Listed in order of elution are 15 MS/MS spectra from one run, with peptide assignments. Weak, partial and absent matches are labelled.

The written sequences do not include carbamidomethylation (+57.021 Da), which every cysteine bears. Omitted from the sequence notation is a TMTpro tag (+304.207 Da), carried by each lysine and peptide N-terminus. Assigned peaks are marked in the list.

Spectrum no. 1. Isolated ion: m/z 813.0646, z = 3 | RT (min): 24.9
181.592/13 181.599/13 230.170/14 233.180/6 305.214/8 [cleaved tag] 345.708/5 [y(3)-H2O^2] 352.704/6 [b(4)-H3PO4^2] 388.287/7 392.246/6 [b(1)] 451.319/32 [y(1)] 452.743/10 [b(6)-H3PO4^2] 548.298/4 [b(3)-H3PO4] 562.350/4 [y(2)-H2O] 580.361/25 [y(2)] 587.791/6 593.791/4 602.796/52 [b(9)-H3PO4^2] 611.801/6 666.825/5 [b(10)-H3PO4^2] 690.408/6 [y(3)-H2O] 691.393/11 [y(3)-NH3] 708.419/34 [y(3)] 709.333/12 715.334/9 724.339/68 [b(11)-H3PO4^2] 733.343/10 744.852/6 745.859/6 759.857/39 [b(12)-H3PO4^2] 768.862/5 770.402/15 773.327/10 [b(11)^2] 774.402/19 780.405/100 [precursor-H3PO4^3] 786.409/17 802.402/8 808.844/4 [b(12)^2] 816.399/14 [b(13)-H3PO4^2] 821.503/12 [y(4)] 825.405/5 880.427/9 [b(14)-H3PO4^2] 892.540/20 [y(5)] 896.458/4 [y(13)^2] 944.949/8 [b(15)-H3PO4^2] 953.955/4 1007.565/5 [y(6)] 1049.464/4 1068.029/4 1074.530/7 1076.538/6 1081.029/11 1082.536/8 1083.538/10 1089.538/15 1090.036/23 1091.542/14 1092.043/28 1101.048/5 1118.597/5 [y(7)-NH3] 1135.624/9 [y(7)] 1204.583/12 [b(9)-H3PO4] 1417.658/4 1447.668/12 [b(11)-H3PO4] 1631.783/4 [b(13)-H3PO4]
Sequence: SSS[Phospho]RAEANDQDAIQEK (confidence 0.55) / SS[Phospho]SRAEANDQDAIQEK (confidence 0.40)

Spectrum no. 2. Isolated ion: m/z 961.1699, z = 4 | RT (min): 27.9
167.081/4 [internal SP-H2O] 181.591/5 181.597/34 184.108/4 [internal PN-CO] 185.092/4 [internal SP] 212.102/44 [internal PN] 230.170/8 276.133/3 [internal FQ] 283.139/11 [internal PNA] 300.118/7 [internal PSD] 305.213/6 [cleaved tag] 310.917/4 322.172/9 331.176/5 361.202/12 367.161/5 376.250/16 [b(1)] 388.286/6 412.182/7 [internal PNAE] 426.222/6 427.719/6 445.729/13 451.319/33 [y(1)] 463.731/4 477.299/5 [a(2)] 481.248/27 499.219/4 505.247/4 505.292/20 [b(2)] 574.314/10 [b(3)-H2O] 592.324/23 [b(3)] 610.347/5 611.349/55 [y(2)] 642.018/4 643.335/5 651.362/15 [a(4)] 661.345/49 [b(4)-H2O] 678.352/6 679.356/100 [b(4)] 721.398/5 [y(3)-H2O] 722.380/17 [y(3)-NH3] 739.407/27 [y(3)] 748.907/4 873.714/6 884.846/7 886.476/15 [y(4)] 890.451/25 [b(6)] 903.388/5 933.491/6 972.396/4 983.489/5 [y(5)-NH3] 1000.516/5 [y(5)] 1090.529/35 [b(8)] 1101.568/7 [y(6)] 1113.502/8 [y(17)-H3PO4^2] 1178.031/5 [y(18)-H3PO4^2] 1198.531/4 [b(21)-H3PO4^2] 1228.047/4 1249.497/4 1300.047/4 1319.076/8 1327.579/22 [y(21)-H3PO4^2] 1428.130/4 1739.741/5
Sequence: AESSPNAEPSDEGNSREHS[Phospho]AGSCTNFQCK (confidence 0.50) / AESSPNAEPSDEGNS[Phospho]REHSAGSCTNFQCK (confidence 0.35) / AESSPNAEPSDEGNSREHSAGS[Phospho]CTNFQCK (confidence 0.10)

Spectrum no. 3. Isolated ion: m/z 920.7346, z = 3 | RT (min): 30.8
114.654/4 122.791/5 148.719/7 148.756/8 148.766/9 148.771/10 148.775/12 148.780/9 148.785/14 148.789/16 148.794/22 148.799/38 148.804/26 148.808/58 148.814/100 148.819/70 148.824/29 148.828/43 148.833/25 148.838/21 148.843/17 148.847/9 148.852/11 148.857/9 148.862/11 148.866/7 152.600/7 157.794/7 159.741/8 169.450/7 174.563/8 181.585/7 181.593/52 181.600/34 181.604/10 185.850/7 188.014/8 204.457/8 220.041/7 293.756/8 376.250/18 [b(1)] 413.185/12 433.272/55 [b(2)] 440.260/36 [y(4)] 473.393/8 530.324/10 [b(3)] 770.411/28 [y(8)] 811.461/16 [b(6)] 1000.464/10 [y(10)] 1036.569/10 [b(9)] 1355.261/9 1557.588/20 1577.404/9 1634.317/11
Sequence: AGPPPSPGAPS[Phospho]DDDDDDAGTTPPAR (confidence 0.90)
Elemental formula: C105[13C]7H172N29[15N]2O48P
Theoretical neutral mass: 2759.1884 Da
Share of listed intensity explained: 18%
Cleavages seen: 8 of 24
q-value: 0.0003
Order taken from the database: P4-S6, P7-A9, P10-D15, A18-T21, P22-R25

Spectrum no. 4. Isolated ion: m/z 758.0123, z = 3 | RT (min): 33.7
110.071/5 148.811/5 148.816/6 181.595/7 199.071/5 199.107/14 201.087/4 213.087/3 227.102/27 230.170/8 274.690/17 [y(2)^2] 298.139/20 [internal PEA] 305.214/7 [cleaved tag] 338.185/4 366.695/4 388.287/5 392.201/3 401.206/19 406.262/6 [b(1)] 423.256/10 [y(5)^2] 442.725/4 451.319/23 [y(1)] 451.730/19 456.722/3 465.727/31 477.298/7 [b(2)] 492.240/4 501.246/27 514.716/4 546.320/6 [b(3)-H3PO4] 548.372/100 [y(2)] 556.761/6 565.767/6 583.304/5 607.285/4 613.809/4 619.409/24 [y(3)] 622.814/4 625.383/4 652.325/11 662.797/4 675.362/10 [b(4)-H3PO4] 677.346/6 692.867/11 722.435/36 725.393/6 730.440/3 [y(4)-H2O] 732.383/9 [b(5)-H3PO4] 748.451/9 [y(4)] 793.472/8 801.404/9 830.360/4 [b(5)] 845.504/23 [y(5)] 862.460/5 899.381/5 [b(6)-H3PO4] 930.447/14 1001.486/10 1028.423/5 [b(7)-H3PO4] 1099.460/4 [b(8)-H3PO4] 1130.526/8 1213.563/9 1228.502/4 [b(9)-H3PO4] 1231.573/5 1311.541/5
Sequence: TAS[Phospho]EGS[Phospho]EAETPEAPK (confidence 0.99)
Elemental formula: C77[13C]14H150N18[15N]4O40P2
Theoretical neutral mass: 2271.0206 Da
Share of listed intensity explained: 43%
Cleavages seen: 8 of 14
Order taken from the database: S3-G5, S6-T10

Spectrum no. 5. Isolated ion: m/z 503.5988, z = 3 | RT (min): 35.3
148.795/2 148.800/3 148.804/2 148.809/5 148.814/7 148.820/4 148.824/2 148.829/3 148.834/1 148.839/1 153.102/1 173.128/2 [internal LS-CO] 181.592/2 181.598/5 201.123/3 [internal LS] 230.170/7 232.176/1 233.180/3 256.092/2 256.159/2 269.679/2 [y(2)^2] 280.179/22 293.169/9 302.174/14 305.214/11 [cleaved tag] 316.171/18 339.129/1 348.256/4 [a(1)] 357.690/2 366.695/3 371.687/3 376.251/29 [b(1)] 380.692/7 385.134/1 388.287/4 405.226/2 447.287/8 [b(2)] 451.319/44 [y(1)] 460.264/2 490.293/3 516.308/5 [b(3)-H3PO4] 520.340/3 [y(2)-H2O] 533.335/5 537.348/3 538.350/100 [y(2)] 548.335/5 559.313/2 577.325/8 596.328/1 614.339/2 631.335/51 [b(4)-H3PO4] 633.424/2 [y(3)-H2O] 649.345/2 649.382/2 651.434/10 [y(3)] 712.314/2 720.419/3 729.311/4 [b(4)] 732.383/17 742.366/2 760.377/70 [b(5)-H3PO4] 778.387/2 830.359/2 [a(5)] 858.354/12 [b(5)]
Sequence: AAS[Phospho]DELSK (confidence 0.99)
Elemental formula: C49[13C]14H108N11[15N]4O24P
Theoretical neutral mass: 1507.7780 Da
Share of listed intensity explained: 64%
Cleavages seen: 6 of 7
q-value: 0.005
Order taken from the database: S3-D4

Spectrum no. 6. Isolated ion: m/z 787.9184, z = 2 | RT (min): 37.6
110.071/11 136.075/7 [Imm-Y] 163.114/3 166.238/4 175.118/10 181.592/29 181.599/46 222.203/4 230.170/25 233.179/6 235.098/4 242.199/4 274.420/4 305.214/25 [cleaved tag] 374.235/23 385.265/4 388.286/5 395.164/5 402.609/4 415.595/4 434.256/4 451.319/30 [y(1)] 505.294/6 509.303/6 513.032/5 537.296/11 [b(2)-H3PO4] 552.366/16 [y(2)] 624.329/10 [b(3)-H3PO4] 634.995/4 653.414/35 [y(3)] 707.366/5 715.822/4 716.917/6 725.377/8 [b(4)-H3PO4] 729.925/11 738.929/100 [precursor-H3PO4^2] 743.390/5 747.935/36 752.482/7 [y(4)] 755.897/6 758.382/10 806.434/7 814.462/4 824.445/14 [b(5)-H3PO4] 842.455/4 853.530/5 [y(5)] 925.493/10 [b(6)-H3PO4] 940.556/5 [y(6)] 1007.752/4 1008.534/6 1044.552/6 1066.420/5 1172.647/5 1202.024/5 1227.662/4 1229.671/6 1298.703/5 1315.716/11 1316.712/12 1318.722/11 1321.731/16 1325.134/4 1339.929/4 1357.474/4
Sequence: S[Phospho]YSTVTTK (confidence 0.98)
Elemental formula: C54[13C]14H114N11[15N]4O24P
Theoretical neutral mass: 1573.8250 Da
Share of listed intensity explained: 40%
Cleavages seen: 6 of 7
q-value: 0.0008
Order taken from the database: S1-Y2

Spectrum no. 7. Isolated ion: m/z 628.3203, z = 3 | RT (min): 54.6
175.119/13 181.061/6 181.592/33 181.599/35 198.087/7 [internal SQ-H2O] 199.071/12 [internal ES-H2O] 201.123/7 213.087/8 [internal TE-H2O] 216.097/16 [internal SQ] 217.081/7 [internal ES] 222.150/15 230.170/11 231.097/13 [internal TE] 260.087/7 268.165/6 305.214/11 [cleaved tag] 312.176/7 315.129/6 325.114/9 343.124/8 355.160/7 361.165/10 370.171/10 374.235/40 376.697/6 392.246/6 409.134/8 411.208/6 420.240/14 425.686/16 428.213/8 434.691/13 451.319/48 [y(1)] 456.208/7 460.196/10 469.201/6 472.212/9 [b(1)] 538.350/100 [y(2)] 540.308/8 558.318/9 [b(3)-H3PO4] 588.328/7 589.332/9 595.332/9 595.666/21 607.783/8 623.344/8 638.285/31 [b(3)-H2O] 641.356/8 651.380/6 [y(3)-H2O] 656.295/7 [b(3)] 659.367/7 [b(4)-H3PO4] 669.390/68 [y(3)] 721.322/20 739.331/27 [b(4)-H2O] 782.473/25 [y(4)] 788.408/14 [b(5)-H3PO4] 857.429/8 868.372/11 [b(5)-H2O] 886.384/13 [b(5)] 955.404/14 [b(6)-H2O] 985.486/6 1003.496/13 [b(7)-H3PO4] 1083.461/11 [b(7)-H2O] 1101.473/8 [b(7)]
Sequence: S[Phospho]PSTESQLMSK (confidence 0.99)
Elemental formula: C64[13C]14H134N15[15N]4O29PS
Theoretical neutral mass: 1881.9404 Da
Share of listed intensity explained: 53%
Cleavages seen: 7 of 10
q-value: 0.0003
Order taken from the database: P2-S3, T4-E5, S6-Q7

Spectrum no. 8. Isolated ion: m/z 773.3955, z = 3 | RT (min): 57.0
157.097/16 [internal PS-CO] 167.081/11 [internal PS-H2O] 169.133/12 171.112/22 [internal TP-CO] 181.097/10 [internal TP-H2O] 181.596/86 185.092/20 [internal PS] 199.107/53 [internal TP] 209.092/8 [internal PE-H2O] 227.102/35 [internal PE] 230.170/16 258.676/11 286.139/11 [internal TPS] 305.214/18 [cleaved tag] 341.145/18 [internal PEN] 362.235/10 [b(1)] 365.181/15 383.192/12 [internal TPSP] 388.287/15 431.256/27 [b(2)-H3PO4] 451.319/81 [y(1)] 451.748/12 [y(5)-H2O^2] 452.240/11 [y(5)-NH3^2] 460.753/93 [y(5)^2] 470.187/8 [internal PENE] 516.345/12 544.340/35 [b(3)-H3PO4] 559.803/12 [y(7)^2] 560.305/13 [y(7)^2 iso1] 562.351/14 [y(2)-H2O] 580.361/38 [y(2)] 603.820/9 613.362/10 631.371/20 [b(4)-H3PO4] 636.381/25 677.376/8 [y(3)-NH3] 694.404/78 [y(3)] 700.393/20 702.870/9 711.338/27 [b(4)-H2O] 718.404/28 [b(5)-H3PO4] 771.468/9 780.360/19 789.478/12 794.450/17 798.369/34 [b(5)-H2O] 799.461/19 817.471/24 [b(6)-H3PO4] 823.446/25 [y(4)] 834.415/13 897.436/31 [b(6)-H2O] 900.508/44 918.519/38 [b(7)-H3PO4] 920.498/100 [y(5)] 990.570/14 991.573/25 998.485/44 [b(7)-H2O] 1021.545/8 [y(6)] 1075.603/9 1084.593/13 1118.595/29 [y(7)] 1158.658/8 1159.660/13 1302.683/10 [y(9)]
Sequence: GS[Phospho]LSSVTPSPTPENEK (confidence 0.99)
Elemental formula: C84[13C]14H163N20[15N]4O37P
Theoretical neutral mass: 2317.1700 Da
Share of listed intensity explained: 71%
Cleavages seen: 9 of 15
Order taken from the database: S2-T7, P8-S9

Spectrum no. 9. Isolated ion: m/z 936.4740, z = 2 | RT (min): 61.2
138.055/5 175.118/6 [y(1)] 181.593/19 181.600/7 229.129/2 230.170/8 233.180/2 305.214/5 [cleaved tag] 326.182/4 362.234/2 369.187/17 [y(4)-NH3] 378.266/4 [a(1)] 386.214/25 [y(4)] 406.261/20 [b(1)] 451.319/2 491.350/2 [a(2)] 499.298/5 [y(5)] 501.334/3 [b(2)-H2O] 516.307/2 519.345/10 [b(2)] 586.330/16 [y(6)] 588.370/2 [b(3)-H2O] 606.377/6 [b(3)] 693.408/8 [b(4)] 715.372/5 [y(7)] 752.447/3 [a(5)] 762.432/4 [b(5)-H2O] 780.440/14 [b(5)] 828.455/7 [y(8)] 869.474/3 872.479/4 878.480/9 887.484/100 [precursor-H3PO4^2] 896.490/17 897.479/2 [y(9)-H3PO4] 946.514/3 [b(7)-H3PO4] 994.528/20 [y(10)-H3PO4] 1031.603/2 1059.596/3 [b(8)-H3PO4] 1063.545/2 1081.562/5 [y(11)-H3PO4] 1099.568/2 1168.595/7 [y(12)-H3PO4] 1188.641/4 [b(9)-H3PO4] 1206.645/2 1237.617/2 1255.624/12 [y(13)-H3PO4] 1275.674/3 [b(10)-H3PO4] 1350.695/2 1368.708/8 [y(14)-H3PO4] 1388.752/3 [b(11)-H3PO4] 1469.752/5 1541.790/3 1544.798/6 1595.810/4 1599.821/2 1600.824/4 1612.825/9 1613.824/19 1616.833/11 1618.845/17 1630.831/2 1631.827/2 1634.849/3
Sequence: TISSSPS[Phospho]IESLPGGR (confidence 0.99)
Elemental formula: C70[13C]7H132N19[15N]2O30P
Theoretical neutral mass: 1870.9362 Da
Share of listed intensity explained: 64%
Cleavages seen: 11 of 14
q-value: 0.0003
Order taken from the database: P6-S7, P12-G14

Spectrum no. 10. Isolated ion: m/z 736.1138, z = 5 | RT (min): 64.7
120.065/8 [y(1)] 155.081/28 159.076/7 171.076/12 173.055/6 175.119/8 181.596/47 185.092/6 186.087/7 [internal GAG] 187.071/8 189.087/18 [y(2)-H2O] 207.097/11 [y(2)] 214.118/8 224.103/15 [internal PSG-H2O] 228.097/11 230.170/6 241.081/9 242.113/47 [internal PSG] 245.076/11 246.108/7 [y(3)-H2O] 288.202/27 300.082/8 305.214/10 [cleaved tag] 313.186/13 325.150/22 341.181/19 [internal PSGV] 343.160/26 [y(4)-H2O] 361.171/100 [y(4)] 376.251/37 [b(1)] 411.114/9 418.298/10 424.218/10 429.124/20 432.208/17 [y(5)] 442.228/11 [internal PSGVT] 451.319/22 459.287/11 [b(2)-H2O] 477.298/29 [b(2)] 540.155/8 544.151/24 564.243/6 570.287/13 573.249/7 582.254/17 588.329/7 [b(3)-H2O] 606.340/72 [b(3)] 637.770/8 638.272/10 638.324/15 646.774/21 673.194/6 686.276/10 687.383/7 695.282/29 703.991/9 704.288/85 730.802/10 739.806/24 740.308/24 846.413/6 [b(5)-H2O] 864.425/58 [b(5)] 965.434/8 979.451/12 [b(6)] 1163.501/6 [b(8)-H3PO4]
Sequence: ATEEEDS[Phospho]DEDAVLAPSGVTGAGTGDEGDGQAPGST (confidence 0.90)
Elemental formula: C138[13C]7H228N37[15N]2O70P
Theoretical neutral mass: 3675.5393 Da
Share of listed intensity explained: 45%
Cleavages seen: 9 of 34
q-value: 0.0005
Order taken from the database: S7-Q30, P32-G33

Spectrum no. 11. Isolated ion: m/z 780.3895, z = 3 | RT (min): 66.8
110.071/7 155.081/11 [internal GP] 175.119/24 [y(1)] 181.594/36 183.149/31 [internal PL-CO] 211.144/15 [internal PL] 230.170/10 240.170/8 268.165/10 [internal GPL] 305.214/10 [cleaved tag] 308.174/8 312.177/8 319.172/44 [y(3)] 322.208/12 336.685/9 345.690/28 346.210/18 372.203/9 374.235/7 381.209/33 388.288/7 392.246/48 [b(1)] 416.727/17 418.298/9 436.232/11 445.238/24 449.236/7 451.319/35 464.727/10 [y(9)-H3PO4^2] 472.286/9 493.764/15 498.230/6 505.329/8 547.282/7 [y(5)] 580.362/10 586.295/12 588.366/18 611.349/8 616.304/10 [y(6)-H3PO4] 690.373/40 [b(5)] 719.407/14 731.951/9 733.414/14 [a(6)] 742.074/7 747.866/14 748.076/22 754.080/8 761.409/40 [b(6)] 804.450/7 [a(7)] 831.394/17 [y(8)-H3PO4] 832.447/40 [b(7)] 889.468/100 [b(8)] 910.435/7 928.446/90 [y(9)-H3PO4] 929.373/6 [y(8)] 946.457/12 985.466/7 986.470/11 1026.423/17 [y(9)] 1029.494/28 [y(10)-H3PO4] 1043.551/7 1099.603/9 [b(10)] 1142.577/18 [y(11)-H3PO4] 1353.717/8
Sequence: SPSGGAAGPLLTPSQS[Phospho]LDGSR (confidence 0.95)
Elemental formula: C89[13C]7H161N26[15N]2O37P
Theoretical neutral mass: 2338.1491 Da
Share of listed intensity explained: 56%
Cleavages seen: 11 of 20
Order taken from the database: P2-G5, P9-L10, L11-T12, S14-S16, L17-D18, G19-S20

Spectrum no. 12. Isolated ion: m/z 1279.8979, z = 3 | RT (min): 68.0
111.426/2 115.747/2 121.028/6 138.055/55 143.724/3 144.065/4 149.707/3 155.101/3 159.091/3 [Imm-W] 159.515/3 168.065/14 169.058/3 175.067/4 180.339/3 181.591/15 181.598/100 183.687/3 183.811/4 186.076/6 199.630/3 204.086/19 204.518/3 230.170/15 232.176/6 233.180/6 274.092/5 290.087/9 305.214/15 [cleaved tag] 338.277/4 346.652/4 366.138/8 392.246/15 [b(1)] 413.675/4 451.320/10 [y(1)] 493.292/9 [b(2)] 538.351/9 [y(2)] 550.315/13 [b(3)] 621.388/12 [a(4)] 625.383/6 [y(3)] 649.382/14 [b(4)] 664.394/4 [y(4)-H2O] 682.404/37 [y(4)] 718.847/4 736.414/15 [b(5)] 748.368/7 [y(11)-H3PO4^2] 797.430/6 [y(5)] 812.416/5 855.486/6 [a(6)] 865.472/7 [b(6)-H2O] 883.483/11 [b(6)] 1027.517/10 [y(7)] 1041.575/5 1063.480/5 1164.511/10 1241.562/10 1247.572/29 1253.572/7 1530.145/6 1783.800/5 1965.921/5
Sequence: STGVSFWTQDSDENEQERQS[Phospho]DTEDGSSK (confidence 0.40) / STGVSFWT[Phospho]QDSDENEQERQSDTEDGSSK (confidence 0.25) / STGVSFWTQDS[Phospho]DENEQERQSDTEDGSSK (confidence 0.25)

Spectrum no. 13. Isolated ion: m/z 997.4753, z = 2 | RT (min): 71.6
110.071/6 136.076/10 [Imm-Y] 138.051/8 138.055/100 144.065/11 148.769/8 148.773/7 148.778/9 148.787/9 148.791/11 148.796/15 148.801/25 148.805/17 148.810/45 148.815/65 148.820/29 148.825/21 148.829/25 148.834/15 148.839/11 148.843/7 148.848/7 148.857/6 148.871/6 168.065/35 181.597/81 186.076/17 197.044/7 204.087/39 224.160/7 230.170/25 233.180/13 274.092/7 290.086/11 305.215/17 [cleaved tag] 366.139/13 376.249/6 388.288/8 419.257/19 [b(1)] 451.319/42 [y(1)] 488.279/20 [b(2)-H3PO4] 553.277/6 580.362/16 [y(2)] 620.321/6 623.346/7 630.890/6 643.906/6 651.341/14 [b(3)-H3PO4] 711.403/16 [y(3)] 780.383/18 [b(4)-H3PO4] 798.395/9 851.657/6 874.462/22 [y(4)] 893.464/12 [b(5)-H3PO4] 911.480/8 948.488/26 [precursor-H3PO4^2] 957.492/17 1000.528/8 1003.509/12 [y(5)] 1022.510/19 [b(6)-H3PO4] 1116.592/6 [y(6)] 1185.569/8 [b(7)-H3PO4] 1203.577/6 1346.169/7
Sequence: NS[Phospho]YEIEYMEK (confidence 0.99)
Elemental formula: C73[13C]14H135N14[15N]4O30PS
Theoretical neutral mass: 1992.9401 Da
Share of listed intensity explained: 25%
Cleavages seen: 7 of 9
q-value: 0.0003
Order taken from the database: S2-E4

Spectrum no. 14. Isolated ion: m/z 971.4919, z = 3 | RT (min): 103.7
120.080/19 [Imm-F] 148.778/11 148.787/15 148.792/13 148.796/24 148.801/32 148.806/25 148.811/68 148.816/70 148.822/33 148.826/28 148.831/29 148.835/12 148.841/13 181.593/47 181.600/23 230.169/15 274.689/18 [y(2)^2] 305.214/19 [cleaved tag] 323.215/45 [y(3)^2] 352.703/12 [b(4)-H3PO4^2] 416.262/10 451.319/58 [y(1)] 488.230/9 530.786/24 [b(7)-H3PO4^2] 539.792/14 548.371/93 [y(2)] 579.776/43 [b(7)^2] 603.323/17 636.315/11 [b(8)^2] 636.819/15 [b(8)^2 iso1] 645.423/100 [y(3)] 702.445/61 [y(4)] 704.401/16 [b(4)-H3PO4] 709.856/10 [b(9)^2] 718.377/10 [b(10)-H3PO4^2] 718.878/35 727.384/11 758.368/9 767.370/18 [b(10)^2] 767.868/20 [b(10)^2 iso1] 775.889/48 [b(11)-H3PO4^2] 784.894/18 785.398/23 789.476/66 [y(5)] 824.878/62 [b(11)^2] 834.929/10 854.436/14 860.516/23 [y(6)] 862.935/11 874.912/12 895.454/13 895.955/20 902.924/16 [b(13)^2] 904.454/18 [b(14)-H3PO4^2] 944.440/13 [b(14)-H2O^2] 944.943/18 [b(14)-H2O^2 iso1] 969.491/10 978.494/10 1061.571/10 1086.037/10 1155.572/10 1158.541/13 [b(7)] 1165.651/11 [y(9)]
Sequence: SSRS[Phospho]QLDLFDDVGTFASGPPK (confidence 0.65) / SS[Phospho]RSQLDLFDDVGTFASGPPK (confidence 0.25) / S[Phospho]SRSQLDLFDDVGTFASGPPK (confidence 0.10)

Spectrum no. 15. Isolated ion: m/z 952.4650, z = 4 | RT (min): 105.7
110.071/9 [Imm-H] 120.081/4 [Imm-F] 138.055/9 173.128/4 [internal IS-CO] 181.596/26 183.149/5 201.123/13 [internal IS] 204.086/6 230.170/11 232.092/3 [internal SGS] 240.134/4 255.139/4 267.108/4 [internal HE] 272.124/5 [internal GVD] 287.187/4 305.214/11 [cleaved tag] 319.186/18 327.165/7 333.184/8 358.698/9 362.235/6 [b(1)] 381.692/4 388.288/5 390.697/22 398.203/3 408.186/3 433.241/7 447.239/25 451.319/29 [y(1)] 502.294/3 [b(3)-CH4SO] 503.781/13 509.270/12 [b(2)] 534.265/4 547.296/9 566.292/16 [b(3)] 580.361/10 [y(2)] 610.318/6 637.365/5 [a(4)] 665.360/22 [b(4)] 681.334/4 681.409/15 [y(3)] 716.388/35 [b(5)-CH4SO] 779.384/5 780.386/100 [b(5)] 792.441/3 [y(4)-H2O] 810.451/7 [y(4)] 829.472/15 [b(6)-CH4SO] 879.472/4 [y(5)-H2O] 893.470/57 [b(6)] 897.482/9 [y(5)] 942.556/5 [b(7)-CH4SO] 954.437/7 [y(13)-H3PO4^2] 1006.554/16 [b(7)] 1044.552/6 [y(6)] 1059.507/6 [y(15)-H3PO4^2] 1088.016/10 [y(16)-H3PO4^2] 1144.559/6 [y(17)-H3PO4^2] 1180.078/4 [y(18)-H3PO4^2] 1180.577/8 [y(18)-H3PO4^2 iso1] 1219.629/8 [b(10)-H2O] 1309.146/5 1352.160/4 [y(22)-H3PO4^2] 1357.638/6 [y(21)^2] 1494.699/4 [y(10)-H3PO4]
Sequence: GM[Oxidation]GVDIISGSLALGPIHEFHS[Phospho]DEFSETEK (confidence 0.98)
Elemental formula: C152[13C]14H259N36[15N]4O57PS
Theoretical neutral mass: 3805.8407 Da
Share of listed intensity explained: 68%
Cleavages seen: 14 of 28
Order taken from the database: G9-E23

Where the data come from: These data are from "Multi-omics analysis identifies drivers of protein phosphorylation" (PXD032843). Sample organism: Mus musculus. The digesting enzyme was trypsin. Ions fragmented via HCD.